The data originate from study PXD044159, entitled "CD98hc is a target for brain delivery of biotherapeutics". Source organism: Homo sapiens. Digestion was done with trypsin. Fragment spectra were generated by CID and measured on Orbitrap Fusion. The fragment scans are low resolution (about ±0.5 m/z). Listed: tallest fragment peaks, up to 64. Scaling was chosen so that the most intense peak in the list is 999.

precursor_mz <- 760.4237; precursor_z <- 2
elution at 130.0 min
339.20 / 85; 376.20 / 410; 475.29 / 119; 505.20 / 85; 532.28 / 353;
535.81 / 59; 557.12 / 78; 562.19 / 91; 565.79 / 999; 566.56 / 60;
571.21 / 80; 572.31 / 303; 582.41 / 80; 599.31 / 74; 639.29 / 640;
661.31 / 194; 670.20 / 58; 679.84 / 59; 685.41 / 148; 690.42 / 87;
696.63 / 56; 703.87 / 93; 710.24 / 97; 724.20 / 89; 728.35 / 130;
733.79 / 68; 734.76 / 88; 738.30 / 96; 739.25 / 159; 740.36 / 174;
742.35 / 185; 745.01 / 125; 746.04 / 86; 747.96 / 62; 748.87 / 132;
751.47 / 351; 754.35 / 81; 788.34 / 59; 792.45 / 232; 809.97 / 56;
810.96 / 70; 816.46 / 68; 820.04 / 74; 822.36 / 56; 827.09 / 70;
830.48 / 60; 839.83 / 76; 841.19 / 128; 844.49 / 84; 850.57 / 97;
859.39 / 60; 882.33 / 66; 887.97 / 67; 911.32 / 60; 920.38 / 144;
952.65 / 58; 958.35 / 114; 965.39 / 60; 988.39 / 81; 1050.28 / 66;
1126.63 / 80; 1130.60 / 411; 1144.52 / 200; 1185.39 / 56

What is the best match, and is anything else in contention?
ELFPIQMEGVK[TMT6plex] [firm]

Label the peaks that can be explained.
376.20 is y1+, 475.29 is y2+, 532.28 is y3+, 565.79 is y8++, 572.31 is a5+, 639.29 is y9++, 661.31 is y4+, 728.35 is b6+, 751.47 is parent-H2O++, 792.45 is y5+, 859.39 is b7+, 920.38 is y6+, 988.39 is b8+, 1130.60 is y8+, 1144.52 is b10+

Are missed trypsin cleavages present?
Zero missed sites.

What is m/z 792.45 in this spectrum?
The signal at m/z 792.45 corresponds to y5+, namely the last 5 residues (MEGVK), charge 1+.

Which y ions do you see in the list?
y1, y2, y3, y4, y5, y6, y8 and y9.